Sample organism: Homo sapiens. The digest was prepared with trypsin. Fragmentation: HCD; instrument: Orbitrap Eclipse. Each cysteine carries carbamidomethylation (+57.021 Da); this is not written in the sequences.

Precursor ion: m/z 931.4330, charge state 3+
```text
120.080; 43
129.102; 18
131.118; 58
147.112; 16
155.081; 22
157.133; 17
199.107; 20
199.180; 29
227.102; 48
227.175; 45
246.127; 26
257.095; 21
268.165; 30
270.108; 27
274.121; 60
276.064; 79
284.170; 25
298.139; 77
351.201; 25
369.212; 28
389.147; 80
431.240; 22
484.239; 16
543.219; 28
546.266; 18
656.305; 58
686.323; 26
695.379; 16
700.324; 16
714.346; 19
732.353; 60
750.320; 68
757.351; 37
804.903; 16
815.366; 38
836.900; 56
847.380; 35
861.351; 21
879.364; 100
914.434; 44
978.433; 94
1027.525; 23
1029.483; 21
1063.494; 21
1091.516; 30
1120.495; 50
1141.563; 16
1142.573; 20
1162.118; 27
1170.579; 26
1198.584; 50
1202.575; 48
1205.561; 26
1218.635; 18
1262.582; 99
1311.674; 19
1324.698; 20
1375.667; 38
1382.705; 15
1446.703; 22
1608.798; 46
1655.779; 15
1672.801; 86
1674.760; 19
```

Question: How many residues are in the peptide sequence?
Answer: Number of residues: 25.

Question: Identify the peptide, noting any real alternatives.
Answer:
* ICDPGLTSFEPEALGNLVEGM(ox)DFHK (prob. 99%)

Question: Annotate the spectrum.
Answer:
120.080,immonium F
129.102,y1-H2O
147.112,y1
155.081,int. PG
199.107,int. EP-CO
227.102,int. EP
246.127,a2
268.165,int. PGL
270.108,int. DPG
274.121,b2
276.064,int. CD
284.170,y2
298.139,int. PEA
369.212,int. PGLT
389.147,b3
431.240,y3
543.219,b5
546.266,y4
656.305,b6
686.323,y6-CH4SO
750.320,y6
757.351,b7
804.903,y15-CH4SO^2
815.366,y7-CH4SO
836.900,y15^2
861.351,y7-H2O
879.364,y7
914.434,y8-CH4SO
978.433,y8
1091.516,y9
1120.495,b10
1141.563,y10-CH4SO
1142.573,y10-CH4SO isotope
1170.579,y22-CH4SO^2
1198.584,y11-CH4SO
1202.575,y22^2
1205.561,y10
1262.582,y11
1311.674,y12-CH4SO
1375.667,y12
1382.705,y13-CH4SO
1446.703,y13
1608.798,y15-CH4SO
1655.779,y15-NH3
1672.801,y15

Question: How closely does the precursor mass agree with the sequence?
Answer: Computed m/z 931.4350, giving -2.2 ppm error.

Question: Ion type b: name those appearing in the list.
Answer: b2, b3, b5, b6, b7 and b10.

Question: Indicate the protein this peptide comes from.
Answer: Calcium/calmodulin-dependent protein kinase type II subunit gamma (CAMK2G, Q13555), residues 452 to 476.